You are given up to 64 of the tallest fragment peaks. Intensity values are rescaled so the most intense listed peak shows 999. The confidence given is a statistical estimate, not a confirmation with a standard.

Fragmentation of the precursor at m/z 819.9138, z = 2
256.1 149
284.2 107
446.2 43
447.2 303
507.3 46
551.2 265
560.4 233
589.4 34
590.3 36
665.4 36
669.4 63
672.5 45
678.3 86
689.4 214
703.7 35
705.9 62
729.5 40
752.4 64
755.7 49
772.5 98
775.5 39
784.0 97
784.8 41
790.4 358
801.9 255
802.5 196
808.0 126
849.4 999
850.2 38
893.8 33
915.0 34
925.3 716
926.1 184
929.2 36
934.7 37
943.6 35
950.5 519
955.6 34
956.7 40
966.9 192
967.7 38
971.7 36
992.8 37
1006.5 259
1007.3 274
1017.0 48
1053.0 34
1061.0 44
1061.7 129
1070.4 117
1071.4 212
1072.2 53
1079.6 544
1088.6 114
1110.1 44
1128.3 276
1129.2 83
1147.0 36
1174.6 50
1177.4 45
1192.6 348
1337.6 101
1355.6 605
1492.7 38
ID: (cam)-LIYIETPSNPC(cam)FK, more likely than not
Measured neutral mass: 1637.813 Da
Identified fragments: y4 (551.2) | y5 (665.4) | y6 (752.4) | y7 (849.4) | y8 (950.5) | y9 (1079.6) | y10 (1192.6) | y11 (1355.6) | y11 2+ (678.3) | b2 (284.2) | b3 (447.2) | b4 (560.4) | b5 (689.4) | b6 (790.4) | b9 (1088.6) | b12 (1492.7) | y10-H2O (1174.6) | y11-H2O (1337.6) | y11-H2O 2+ (669.4) | b6-H2O (772.5) | b8-H2O (956.7) | b9-H2O (1070.4) | a2 (256.1)

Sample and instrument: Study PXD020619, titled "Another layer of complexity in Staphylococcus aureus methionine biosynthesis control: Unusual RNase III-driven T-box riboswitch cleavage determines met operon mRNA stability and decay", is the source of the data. Organism(s): Staphylococcus aureus subsp. aureus str. Newman. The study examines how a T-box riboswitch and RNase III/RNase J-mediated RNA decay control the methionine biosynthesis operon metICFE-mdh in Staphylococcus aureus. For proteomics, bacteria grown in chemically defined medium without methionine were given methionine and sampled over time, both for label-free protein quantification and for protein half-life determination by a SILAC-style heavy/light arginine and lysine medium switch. The proteins were cleaved with trypsin. Fragmentation was carried out by CID. Fragment tolerance: 0.5 m/z.